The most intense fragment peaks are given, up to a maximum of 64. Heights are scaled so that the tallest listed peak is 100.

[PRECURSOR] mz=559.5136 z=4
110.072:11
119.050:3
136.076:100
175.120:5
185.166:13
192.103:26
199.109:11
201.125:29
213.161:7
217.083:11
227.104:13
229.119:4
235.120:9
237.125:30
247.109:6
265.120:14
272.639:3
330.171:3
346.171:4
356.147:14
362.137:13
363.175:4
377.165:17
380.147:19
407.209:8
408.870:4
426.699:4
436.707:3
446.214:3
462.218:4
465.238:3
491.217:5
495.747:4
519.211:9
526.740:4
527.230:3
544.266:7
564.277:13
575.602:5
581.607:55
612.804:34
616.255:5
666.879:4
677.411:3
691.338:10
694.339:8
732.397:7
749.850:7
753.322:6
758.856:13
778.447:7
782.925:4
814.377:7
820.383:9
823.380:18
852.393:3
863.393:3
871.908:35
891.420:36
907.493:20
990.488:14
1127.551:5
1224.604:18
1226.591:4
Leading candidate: YTDLPEEYPHVAEFHTMR (0.99)
Modifications: none | Molecular formula: C101H143N25O31S | Error: +6.7 ppm | Explained intensity: 80% | Bond coverage: 15 of 17 | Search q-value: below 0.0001 | Residues the ladder does not order: Y1-T2, T16-M17
Peak labels:
| m/z | ion |
|---|---|
| 136.076 | imm. Y |
| 581.607 | y14^3 |
| 891.420 | y7 |
| 871.908 | y14^2 |
| 612.804 | y10^2 |
| 237.125 | a2 |
| 201.125 | int. DL-28 |
| 380.147 | b3 |
| 823.380 | y13^2 |
| 1224.604 | y10 |
| 990.488 | y8 |
| 265.120 | b2 |
| 356.147 | int. PEE |
| 227.104 | int. PE |
| 362.137 | b3-18 |
| 564.277 | y9^2 |
| 758.856 | y12^2 |
| 217.083 | int. TD |
| 199.109 | int. PE-28 |
| 110.072 | imm. H |
| 691.338 | y5 |
| 519.211 | int. PEEY |
| 235.120 | int. PH |
| 820.383 | y6 |
| 407.209 | y3 |
| 694.339 | y11^2 |
| 544.266 | y4 |
| 749.850 | y12-18^2 |
| 814.377 | y13-18^2 |
| 753.322 | int. PEEYPH |
| 247.109 | b2-18 |
| 1127.551 | y9 |
| 175.120 | y1 |
| 346.171 | y5^2 |
| 495.747 | y8^2 |
| 408.870 | y10^3 |
| 229.119 | int. DL |
| 527.230 | int. EYPH |
| 446.214 | y7^2 |
| 330.171 | int. TDL |
| 272.639 | y4^2 |
| 863.393 | y14-17^2 |

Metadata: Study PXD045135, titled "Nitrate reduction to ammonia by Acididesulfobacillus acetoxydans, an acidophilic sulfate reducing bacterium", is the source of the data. Sample species: Acididesulfobacillus acetoxydans. Protein cleavage by trypsin. Acquisition details: instrument Orbitrap Exploris 480, fragmentation HCD.